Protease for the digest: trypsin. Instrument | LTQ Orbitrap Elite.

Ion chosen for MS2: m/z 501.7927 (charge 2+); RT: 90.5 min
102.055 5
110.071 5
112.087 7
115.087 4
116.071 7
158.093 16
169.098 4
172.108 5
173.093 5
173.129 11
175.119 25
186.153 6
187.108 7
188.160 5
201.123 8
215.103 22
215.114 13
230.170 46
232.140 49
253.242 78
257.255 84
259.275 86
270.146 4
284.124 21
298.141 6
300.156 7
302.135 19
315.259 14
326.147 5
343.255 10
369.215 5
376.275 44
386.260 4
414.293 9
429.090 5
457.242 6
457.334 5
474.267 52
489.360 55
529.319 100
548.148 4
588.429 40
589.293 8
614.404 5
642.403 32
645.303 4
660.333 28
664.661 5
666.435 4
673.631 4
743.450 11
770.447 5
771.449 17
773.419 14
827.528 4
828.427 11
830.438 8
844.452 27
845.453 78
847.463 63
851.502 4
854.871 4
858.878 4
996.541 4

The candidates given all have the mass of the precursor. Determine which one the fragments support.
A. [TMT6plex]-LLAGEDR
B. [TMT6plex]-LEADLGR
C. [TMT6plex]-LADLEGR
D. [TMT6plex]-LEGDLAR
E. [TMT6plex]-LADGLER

C. Number of matched b and y ions: 3 for A, 5 for B, 10 for C, 5 for D and 7 for E.

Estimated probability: 99%
Matched peaks:
E immonium	102.055
R-17 immonium	112.087
y1-17	158.093
y1	175.119
y2-17	215.114
whole tag	230.170
y2	232.140
int(ADL)	300.156
a1	315.259
b1	343.255
b2	414.293
y4-17	457.242
y4	474.267
b3	529.319
y5	589.293
a4	614.404
b4	642.403
y6	660.333
a5	743.450
b5	771.449